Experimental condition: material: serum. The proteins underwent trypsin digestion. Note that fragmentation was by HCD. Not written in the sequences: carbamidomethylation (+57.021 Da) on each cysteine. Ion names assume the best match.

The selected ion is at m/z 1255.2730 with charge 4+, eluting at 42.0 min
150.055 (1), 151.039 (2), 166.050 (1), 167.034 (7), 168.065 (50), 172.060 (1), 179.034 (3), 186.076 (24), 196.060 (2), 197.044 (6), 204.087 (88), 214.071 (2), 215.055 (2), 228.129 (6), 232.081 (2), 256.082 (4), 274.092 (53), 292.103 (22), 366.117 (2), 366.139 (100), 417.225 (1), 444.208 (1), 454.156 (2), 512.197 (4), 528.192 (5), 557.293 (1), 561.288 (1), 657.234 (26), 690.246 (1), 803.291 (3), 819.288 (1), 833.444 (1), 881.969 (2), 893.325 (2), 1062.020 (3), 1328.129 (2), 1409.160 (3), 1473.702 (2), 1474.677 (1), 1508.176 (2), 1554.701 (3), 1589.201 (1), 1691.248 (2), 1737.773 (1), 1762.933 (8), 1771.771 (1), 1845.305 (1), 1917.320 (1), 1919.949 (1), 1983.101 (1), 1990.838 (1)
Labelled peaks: no ion series assigned
Sequence: unknown
Precursor neutral mass: 5017.063 Da